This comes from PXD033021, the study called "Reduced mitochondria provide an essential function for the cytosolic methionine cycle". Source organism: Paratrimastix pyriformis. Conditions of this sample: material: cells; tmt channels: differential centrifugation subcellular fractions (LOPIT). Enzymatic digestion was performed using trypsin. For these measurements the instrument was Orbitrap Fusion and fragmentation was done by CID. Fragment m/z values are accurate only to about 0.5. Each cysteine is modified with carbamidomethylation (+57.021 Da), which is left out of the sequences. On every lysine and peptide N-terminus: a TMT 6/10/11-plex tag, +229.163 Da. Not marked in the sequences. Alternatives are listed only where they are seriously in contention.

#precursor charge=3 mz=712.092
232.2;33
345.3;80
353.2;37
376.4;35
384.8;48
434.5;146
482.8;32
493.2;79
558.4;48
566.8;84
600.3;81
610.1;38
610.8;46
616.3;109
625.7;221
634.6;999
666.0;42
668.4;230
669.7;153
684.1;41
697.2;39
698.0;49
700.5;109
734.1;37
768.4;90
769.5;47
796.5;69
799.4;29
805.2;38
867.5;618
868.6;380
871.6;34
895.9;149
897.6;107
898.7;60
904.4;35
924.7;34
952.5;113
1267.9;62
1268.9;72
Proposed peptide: NITPLVPSWTQPIIIGR, probability 99%
Mods: only the fixed ones
Elemental formula: C97[13C]4H165N24[15N]O25
Calculated mass: 2133.2513 Da
Cleavages seen: 9 of 16
Organism: Paratrimastix pyriformis
Precursor neutral mass: 2133.254 Da
Residues whose order the peaks leave open: N1-T3, P4-L5, S8-W9, P12-I14, G16-R17
Peak labels:
232.2;33 "y2"
345.3;80 "y3"
353.2;37 "unknown"
376.4;35 "unknown"
384.8;48 "b5++"
434.5;146 "b6++"
482.8;32 "b7++"
493.2;79 "unknown"
558.4;48 "b3"
566.8;84 "unknown"
600.3;81 "unknown"
610.1;38 "unknown"
610.8;46 "unknown"
616.3;109 "unknown"
625.7;221 "y11-H2O++ or y11-NH3++"
634.6;999 "y11++"
666.0;42 "unknown"
668.4;230 "y6"
669.7;153 "b10++"
684.1;41 "y12++"
697.2;39 "unknown"
698.0;49 "unknown"
700.5;109 "unknown"
734.1;37 "b11++"
768.4;90 "b5"
769.5;47 "b5 M+1"
796.5;69 "y7"
799.4;29 "unknown"
805.2;38 "unknown"
867.5;618 "b6"
868.6;380 "b6 M+1"
871.6;34 "unknown"
895.9;149 "y16++ or b14++"
897.6;107 "y8"
898.7;60 "y8 M+1"
904.4;35 "unknown"
924.7;34 "unknown"
952.5;113 "b15++"
1267.9;62 "unknown"
1268.9;72 "unknown"